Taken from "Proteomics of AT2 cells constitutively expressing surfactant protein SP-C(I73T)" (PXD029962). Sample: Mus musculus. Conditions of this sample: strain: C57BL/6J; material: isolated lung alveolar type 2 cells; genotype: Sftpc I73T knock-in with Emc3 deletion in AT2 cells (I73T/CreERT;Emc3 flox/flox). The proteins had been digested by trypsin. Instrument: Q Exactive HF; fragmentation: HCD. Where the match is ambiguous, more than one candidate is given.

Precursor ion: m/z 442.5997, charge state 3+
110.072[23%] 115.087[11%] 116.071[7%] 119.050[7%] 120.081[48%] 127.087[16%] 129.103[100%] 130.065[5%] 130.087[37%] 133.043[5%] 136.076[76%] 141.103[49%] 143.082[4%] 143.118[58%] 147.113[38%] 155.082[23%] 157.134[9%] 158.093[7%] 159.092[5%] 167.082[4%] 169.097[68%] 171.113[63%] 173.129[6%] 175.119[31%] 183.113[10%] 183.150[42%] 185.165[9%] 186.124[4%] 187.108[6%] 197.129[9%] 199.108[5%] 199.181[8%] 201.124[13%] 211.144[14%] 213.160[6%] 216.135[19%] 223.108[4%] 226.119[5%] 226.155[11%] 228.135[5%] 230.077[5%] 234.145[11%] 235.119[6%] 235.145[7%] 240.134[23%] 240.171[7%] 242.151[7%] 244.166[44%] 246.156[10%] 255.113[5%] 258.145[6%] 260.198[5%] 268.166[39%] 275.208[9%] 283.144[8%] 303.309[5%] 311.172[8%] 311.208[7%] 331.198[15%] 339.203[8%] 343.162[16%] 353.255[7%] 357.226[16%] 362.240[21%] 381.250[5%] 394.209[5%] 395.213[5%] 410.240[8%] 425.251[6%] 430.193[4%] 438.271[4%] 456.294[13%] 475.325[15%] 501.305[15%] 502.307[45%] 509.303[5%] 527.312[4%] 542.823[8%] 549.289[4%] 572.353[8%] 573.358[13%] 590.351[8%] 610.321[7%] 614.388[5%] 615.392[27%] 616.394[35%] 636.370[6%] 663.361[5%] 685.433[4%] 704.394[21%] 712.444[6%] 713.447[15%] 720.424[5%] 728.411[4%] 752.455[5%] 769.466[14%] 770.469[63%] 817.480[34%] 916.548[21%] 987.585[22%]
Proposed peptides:
1. VAAPAVLNDISKK, 99%
Mods: none
Precursor mass error: +4.4 ppm
Protein's organism: Mus musculus
Precursor neutral mass: 1324.777 Da
Order taken from the database: V1-A2
Fragment matches: 147.11: y1 | 275.21: y2 | 362.24: y3 | 475.33: y4 | 590.35: y5 | 704.39: y6 | 817.48: y7 | 916.55: y8 | 987.59: y9 | 542.82: y10++ | 171.11: b2 | 242.15: b3 | 339.20: b4 | 410.24: b5 | 129.10: y1-H2O | 130.09: y1-NH3 | 143.12: a2 | 311.21: a4 | 240.13: internal-AAP | 268.17: internal-PAV | 311.17: internal-AAPA | 343.16: internal-LND | 381.25: internal-PAVL | 430.19: internal-NDIS | 610.32: internal-PAVLND